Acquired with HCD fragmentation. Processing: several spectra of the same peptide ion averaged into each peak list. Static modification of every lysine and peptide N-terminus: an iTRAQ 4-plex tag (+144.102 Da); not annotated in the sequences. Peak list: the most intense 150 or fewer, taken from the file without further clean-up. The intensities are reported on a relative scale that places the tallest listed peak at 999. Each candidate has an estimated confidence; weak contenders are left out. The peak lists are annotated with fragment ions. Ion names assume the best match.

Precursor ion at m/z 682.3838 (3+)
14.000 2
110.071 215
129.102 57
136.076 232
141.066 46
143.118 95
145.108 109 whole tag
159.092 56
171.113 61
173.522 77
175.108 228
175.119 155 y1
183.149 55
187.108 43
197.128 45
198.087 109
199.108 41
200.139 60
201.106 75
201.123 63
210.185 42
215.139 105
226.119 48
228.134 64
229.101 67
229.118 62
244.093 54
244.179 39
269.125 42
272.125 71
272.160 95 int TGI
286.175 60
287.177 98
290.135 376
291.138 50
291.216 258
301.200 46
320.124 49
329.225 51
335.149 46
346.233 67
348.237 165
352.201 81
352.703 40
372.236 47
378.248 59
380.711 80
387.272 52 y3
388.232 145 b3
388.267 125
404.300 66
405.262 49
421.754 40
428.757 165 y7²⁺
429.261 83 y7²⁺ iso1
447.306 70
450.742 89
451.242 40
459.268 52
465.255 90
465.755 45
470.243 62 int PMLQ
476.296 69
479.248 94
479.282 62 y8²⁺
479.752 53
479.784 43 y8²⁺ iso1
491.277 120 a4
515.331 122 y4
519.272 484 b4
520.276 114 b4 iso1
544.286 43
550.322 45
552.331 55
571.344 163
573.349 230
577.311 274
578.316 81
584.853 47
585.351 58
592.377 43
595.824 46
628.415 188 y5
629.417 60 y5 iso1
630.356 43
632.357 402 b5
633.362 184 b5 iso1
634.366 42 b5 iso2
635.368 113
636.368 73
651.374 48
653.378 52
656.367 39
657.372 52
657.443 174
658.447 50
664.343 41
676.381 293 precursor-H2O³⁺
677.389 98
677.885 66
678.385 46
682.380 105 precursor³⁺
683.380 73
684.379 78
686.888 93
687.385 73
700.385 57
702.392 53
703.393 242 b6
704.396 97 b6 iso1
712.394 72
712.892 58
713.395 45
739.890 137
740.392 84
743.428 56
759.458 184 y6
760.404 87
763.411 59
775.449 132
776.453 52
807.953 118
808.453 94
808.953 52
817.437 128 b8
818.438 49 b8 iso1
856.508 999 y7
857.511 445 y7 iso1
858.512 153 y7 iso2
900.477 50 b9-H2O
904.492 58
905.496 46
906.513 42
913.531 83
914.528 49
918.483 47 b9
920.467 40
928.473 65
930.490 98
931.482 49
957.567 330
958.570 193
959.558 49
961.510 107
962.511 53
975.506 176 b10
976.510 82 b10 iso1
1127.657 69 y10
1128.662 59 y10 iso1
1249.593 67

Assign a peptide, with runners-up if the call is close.
SVGMIAGGTGITPMLQVIR
Certainty: 0.99

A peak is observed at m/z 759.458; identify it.
At m/z 759.458 the ion is y6, which denotes the last 6 residues (MLQVIR), charge 1+.

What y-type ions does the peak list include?
y1, y3, y4, y5, y6, y7, y8 and y10.

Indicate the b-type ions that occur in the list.
b3, b4, b5, b6, b8, b9 and b10.